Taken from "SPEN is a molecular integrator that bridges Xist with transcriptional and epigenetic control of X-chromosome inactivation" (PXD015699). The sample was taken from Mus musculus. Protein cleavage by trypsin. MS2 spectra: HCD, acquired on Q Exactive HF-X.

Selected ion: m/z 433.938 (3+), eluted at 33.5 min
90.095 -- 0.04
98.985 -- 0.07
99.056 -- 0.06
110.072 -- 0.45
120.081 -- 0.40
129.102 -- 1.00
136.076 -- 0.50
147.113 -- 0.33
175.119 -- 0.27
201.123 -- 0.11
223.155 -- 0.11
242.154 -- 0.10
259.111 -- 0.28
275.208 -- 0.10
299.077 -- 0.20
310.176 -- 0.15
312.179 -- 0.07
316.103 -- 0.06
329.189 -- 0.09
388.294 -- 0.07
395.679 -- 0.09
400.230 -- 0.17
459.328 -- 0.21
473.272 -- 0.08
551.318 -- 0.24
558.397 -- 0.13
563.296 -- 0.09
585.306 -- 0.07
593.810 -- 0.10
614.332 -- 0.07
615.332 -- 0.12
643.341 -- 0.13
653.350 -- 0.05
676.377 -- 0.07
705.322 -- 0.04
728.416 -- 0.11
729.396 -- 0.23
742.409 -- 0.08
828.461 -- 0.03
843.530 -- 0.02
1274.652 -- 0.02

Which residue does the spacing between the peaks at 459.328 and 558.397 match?
The two peaks differ by 99.069; this matches valine (V), residue mass 99.068.

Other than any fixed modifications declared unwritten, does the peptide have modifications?
None.

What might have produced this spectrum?
* NKLTGEVVALKK: 0.99

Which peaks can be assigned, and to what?
147.113 = y1+; 275.208 = y2+; 388.294 = y3+; 459.328 = y4+; 558.397 = y5+; 843.530 = y8+; 643.341 = b6+; 742.409 = b7+; 129.102 = y1-H2O+

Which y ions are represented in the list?
y1, y2, y3, y4, y5 and y8.

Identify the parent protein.
Cyclin-dependent kinase 2 (Cdk2, P97377), residues 23 to 34.

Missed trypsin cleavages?
2 altogether: after K2 and K11.

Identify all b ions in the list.
b6 and b7.